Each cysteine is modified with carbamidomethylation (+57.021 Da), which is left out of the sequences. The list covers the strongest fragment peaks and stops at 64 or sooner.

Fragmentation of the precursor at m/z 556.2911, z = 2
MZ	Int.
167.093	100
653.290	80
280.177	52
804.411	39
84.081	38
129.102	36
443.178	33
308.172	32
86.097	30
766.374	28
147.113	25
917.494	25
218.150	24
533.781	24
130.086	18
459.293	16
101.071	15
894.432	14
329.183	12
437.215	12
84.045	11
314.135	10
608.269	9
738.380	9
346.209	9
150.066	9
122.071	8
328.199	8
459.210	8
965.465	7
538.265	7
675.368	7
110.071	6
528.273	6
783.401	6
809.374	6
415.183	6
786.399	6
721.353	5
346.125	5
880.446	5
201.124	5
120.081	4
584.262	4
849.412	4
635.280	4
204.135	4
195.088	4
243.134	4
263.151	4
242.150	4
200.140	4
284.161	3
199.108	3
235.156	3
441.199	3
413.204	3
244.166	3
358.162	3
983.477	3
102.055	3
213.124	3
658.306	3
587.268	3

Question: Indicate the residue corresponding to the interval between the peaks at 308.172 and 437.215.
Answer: The observed gap, 129.043, agrees with the residue mass of glutamate (E), 129.043.

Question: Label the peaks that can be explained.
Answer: y(1) 147.11; y(6) 675.37; y(7) 804.41; b(2) 308.17; b(3) 437.22; b(7) 809.37; b(8) 965.47; y(1)-H2O 129.10; y(1)-NH3 130.09; y(6)-H2O^2+ 329.18; y(7)-H2O 786.40; a(2) 280.18; int. EAVN(deam) 415.18; imm(E-H2O) 84.05; imm(K-NH3) 84.08; imm(E) 102.06; imm(H) 110.07

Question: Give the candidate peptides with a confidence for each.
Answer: (ac)-HKEAVN(deam)SRK
Confidence in the match: 0.90

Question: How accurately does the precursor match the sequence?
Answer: Calculation gives m/z 556.2964, hence an error of -9.5 ppm.